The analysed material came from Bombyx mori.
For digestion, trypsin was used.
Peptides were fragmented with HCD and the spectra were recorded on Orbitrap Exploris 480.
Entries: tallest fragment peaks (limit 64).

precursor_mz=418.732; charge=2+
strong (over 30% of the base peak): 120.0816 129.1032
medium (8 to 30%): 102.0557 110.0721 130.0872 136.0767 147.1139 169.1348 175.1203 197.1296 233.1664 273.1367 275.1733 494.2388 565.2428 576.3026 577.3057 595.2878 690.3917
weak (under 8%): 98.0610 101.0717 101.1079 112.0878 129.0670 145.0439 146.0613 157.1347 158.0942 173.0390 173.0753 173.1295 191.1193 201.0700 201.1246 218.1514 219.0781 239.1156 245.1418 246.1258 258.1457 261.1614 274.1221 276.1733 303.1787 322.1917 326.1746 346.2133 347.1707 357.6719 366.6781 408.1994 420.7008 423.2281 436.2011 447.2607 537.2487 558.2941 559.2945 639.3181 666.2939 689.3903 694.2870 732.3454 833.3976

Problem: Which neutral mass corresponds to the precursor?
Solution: Result 835.449 Da; calc: (m/z − 1.00728) × 2.

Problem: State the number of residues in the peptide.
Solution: The peptide has 8 residues.

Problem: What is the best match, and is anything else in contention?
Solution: FLETAGAK, 99%

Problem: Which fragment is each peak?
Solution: y1+ 147.1139; y2+ 218.1514; y3+ 275.1733; y4+ 346.2133; y5+ 447.2607; y6+ 576.3026; y7+ 689.3903; b2+ 261.1614; y1-H2O+ 129.1032; y1-NH3+ 130.0872; y2-NH3+ 201.1246; y3-NH3+ 258.1457; y6-H2O+ 558.2941; a2+ 233.1664; Imm-K 101.1079; Imm-E 102.0557; Imm-F 120.0816

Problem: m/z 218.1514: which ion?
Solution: At m/z 218.1514 the ion is y2+, which denotes the last 2 residues (AK), charge 1+.